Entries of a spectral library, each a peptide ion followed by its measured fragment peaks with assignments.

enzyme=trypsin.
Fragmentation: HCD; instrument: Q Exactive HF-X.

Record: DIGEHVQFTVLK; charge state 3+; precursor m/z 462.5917
104.054: 2
110.073: 6 <immonium H>
120.083: 13 <immonium F>
129.104: 8 <y1-H2O>
130.088: 5 <y1-NH3>
141.104: 3
143.119: 2
147.115: 10 <y1>
156.104: 4
171.115: 3
183.116: 3
185.167: 75
199.183: 8
201.126: 54 <a2>
213.162: 31
227.177: 3
229.121: 4 <b2>
233.169: 3
235.111: 2
242.154: 2
256.168: 2
260.200: 9 <y2>
262.106: 2
263.107: 3
270.159: 2
284.200: 6
294.185: 3
300.953: 2
306.123: 3 <internal GEH-H2O>
312.196: 2
324.134: 8 <internal GEH>
355.239: 2
423.203: 3 <internal GEHV>
436.262: 3
440.291: 4
440.762: 3
453.745: 2
454.272: 3
458.303: 32
486.293: 10 <y8++>
498.312: 2
548.290: 2
549.285: 2
549.350: 3
551.273: 2
561.809: 2
567.358: 2
571.389: 8
579.326: 18 <y10++>
580.782: 2
607.387: 2 <y5>
642.426: 15
654.340: 3
662.381: 2
712.402: 3
713.464: 100
735.450: 5 <y6>
812.534: 14
834.519: 5 <y7>
835.534: 2
880.444: 2
898.465: 6
1011.525: 2
1013.505: 4
Probability correct: 0.99

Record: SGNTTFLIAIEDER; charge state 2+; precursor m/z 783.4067
102.057: 7 <immonium E>
110.073: 11
120.083: 9 <immonium F>
127.088: 8
129.104: 12
130.088: 6
136.077: 9
145.062: 12 <b2>
147.115: 13
159.094: 19
173.057: 8
175.093: 10
175.122: 20 <y1>
185.131: 7 <internal IA>
187.074: 6
197.131: 7
199.183: 39 <internal LI-CO>
203.088: 9
215.142: 9 <internal IE-CO>
216.099: 9 <internal NT>
227.107: 7
227.157: 6
227.179: 25 <internal LI>
243.136: 11 <internal IE>
259.107: 14 <b3>
300.952: 7
304.165: 51 <y2>
332.164: 8
342.145: 12 <b4-H2O>
360.156: 18 <b4>
367.239: 8
398.172: 6
408.157: 11
419.193: 10 <y3>
425.184: 17
426.164: 9
443.194: 21 <b5-H2O>
548.238: 24 <y4>
572.253: 13
573.236: 9
590.260: 14 <b6-H2O>
591.255: 7
608.281: 6 <b6>
640.317: 12
661.320: 29 <y5>
685.339: 7
686.318: 9
703.349: 11 <b7-H2O>
704.341: 12
721.362: 8 <b7>
732.361: 100 <y6>
765.403: 11
833.473: 6
845.447: 83 <y7>
870.980: 8
902.975: 7
903.490: 6
958.532: 73 <y8>
1081.515: 15
1105.604: 78 <y9>
1206.653: 40 <y10>
1225.714: 10
1226.695: 6
1307.693: 9 <y11>
Probability correct: 0.99

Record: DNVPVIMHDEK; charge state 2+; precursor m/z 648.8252
107.607: 2
107.719: 1
129.104: 2 <y1-H2O>
130.088: 1 <y1-NH3>
147.115: 3 <y1>
169.136: 8 <internal VP-CO>
173.131: 3
185.058: 4
186.126: 2 <internal NV-CO>
195.043: 2
197.131: 8 <internal VP>
201.126: 4
202.085: 7 <a2>
212.069: 7 <b2-H2O>
213.053: 6 <b2-NH3>
214.121: 5 <internal NV>
230.080: 100 <b2>
253.097: 2 <internal HD>
258.149: 3 <y2-H2O>
276.159: 5 <y2>
284.127: 2
300.927: 1
301.154: 5 <a3>
310.217: 4 <internal PVI>
314.213: 2
329.149: 8 <b3>
384.138: 1 <internal MHD>
391.189: 3 <y3>
409.177: 1 <b4-NH3>
441.257: 1 <internal PVIM>
463.216: 2
475.747: 1 <y8-H2O++>
484.753: 18 <y8++>
497.223: 1 <internal IMHD>
510.239: 1 <y4-H2O>
528.248: 9 <y4>
534.291: 2 <y9++>
550.326: 2
578.318: 3 <internal PVIMH>
592.267: 3
597.311: 2
622.321: 1
631.333: 1
633.259: 2
659.290: 10 <y5>
691.332: 5
693.347: 8 <internal PVIMHD>
772.376: 11 <y6>
804.416: 2
812.395: 1
813.407: 3
822.389: 4
840.402: 2
871.448: 5 <y7>
905.466: 1
912.466: 1
950.487: 2 <y8-H2O>
968.499: 55 <y8>
983.511: 2
1067.562: 1 <y9>
1096.597: 1
Probability correct: 0.99

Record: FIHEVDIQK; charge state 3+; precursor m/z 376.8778
101.073: 8 <immonium Q>
102.057: 5 <immonium E>
103.056: 5
110.073: 19 <immonium H>
120.083: 100 <immonium F>
129.104: 25 <y1-H2O>
130.067: 3
130.088: 13 <y1-NH3>
136.077: 5
147.115: 21 <y1>
157.099: 42
166.064: 7
175.121: 10
183.115: 6
200.142: 23
201.126: 9
205.103: 18
207.098: 14
233.168: 5 <a2>
234.128: 4
240.138: 4
246.185: 5
251.154: 12
254.153: 4
254.656: 5
257.164: 8 <y2-H2O>
258.148: 11 <y2-NH3>
262.144: 3
263.662: 21
267.112: 6
272.163: 6
275.175: 6 <y2>
299.675: 8
316.191: 5
318.173: 5
320.206: 4
325.196: 14
338.187: 6
345.694: 3
346.684: 4
347.234: 6
353.223: 4
368.714: 4
380.200: 4 <internal IHE>
388.260: 6 <y3>
389.256: 13
398.224: 10 <b3>
434.736: 17 <y7++>
451.273: 17
481.210: 7 <internal HEVD>
491.279: 7 <y8++>
503.289: 9 <y4>
508.308: 3
517.342: 22
519.346: 23
526.316: 29
527.271: 5 <b4>
573.343: 3
594.294: 7
602.358: 4 <y5>
649.389: 4
650.385: 9
731.404: 7 <y6>
741.366: 7 <b6>
Probability correct: 0.99

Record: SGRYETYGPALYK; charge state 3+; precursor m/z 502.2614
101.072: 8
125.109: 8
127.088: 8
129.104: 21 <y1-H2O>
130.088: 12 <y1-NH3>
132.083: 7
136.077: 89 <immonium Y>
142.124: 25
145.099: 14
147.115: 27 <y1>
152.109: 14
155.083: 8
159.094: 16
169.135: 10
170.062: 12
173.094: 17
175.121: 18
187.147: 71
197.131: 28
200.106: 8
215.142: 59
217.084: 14
249.163: 26
255.149: 72
260.200: 7
268.169: 13
272.177: 58
276.159: 13
277.158: 6
282.184: 7 <internal PAL>
283.146: 7
296.183: 20 <y5++>
300.920: 7
301.157: 6
310.181: 15 <y2>
375.228: 14
406.192: 10
409.700: 7
416.266: 9
423.267: 7 <y3>
488.317: 8
492.793: 9
494.305: 11 <y4>
547.310: 17
589.363: 31
591.359: 23 <y5>
593.272: 14 <b5>
646.382: 32
648.384: 51 <y6>
676.311: 11 <b6-H2O>
694.325: 20 <b6>
700.400: 10
702.387: 19
703.389: 38
717.425: 22
760.403: 8
788.461: 100
810.450: 7
811.452: 25 <y7>
816.479: 12
832.443: 19
871.493: 6
889.512: 49
899.498: 10
Probability correct: 0.99